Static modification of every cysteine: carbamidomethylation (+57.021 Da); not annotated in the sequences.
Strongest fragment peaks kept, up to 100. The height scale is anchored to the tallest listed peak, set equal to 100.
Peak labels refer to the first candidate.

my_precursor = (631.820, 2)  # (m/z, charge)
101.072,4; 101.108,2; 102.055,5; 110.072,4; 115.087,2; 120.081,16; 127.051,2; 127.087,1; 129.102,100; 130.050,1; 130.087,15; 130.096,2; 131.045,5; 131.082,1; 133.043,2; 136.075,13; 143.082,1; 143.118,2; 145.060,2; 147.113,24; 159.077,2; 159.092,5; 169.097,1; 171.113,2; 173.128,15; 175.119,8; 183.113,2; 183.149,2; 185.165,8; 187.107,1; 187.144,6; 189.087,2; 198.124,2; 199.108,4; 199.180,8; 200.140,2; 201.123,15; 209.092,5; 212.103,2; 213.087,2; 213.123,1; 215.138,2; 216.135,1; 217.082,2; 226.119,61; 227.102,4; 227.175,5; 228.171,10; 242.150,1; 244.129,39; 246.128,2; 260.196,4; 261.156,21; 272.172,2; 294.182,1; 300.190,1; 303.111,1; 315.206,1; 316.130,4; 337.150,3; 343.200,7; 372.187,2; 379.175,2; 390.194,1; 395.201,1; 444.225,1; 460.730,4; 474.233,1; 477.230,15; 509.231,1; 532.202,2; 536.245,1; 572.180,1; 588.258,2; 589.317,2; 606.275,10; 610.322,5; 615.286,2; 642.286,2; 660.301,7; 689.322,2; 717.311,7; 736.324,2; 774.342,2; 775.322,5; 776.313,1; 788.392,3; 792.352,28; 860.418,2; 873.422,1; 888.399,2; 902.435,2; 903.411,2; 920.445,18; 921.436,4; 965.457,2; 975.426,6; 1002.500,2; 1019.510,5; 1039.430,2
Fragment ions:
mz,ion
129.102,y1-18
226.119,b2-18
244.129,b2
792.352,y6
147.113,y1
261.156,y2
920.445,y7
130.087,y1-17
477.230,y4
606.275,y5
228.171,internal VK
343.200,b3
1019.510,y8
102.055,E immonium
775.322,y6-17
159.092,W immonium
131.045,b1
316.130,internal WE
460.730,y7^2
217.082,internal ES
902.435,y7-18
903.411,y7-17
101.108,K immonium
588.258,y5-18
774.342,y6-18
1002.500,b8
189.087,internal ES-28
372.187,y3-18
532.202,internal WESE
444.225,internal KWE
315.206,a3
390.194,y3
216.135,a2
Candidate sequences:
1. [Carbamyl]-SLVKWESENK - 99%
Mods: carbamylation on the N-terminus; Calculated monoisotopic mass: 1261.6303 Da; Bonds covered: 9 of 9; Taxon: Homo sapiens; Order not shown by the fragments: none

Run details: In terms of species, the sample is from Homo sapiens. Conditions of this sample: material: lung tissue; clinical group: lung squamous cell carcinoma tumor; method: label-free LC-MS/MS, Q Exactive, basic reversed-phase fractionation; fraction: bRPLC fraction 09. Cleavage enzyme: trypsin. Fragmentation was carried out by HCD.